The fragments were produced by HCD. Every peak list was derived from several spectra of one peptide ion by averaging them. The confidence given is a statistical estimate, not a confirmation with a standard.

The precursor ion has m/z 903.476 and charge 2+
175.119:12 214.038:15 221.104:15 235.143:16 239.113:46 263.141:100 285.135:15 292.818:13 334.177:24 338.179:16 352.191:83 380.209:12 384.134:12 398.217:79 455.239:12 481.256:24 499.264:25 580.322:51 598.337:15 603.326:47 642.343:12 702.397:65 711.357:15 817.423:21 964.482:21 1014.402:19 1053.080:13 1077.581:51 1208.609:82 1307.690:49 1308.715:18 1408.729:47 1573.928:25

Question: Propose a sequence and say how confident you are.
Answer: LFHTVMLFDVPVMTR
Probability: 99%
Lower-ranked matches: none close

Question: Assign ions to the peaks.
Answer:
ion	m/z
y10	1208.609
b3	398.217
y6	702.397
y9	1077.581
b5-H2O	580.322
y11	1307.690
y5	603.326
y12	1408.729
int(HT)	239.113
b4	499.264
b4-H2O	481.256
y7	817.423
y8	964.482
y11 M+1	1308.715
int(HTV)	338.179
b5	598.337
int(FH)	285.135
int(HT-H2O)	221.104
b6-H2O	711.357
y1	175.119
b3-H2O	380.209

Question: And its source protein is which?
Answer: Cell division protein ZapE (zapE, P64612), residues 294 to 308.